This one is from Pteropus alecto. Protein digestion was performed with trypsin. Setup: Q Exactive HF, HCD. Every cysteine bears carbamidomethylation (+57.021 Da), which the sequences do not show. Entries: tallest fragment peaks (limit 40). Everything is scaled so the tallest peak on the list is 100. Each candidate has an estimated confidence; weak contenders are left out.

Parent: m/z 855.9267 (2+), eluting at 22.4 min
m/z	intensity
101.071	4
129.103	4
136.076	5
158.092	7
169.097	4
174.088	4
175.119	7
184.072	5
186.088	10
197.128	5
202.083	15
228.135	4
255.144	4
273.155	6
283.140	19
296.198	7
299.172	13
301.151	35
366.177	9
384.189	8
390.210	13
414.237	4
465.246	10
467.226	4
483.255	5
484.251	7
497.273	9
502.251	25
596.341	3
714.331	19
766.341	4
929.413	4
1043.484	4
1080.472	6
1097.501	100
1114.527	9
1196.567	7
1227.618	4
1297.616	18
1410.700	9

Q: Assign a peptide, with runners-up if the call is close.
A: NSVITVPAYFNDSQR [99%]

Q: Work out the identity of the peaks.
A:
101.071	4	immonium Q
129.103	4	unassigned
136.076	5	immonium Y
158.092	7	y1-NH3
169.097	4	internal PA
174.088	4	a2
175.119	7	y1
184.072	5	b2-H2O
186.088	10	unassigned
197.128	5	internal VP
202.083	15	b2
228.135	4	unassigned
255.144	4	unassigned
273.155	6	a3
283.140	19	b3-H2O
296.198	7	unassigned
299.172	13	unassigned
301.151	35	b3
366.177	9	unassigned
384.189	8	unassigned
390.210	13	y3
414.237	4	b4
465.246	10	unassigned
467.226	4	unassigned
483.255	5	unassigned
484.251	7	unassigned
497.273	9	b5-H2O
502.251	25	unassigned
596.341	3	b6-H2O
714.331	19	unassigned
766.341	4	unassigned
929.413	4	y7
1043.484	4	unassigned
1080.472	6	y9-NH3
1097.501	100	y9
1114.527	9	unassigned
1196.567	7	y10
1227.618	4	unassigned
1297.616	18	y11
1410.700	9	y12